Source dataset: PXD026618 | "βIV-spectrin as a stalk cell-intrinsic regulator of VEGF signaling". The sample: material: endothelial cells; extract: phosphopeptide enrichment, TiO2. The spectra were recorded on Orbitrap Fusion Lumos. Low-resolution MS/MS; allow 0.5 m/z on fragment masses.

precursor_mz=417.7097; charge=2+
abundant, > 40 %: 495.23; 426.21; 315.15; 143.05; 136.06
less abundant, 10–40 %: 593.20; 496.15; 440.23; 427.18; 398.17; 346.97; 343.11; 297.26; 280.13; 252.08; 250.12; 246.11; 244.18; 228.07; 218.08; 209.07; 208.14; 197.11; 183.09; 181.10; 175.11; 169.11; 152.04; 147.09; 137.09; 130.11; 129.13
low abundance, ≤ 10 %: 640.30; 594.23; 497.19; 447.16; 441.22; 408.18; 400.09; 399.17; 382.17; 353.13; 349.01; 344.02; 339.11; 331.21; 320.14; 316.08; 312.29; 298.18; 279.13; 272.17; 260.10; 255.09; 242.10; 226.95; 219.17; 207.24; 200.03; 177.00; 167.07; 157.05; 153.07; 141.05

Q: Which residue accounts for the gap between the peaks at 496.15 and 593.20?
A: A residue mass of 97.05, that of proline (P), matches the observed gap of 97.05.

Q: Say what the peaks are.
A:
y1 +K	147.09
y2 +A	218.08
y3 +P	315.15
y4 +T[+79.9663]	496.15
y5 +P	593.20
y5^2	297.26
y7^2 +AV	382.17
b2 +AA	143.05
b3 +V	242.10
b4 +P	339.11
y4-H3PO4	398.17
y5-H3PO4	495.23
y4-H3PO4 iso1	399.17
y4 iso1	497.19

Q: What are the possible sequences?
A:
  AAVPT[+79.9663]PAK | confident, 99%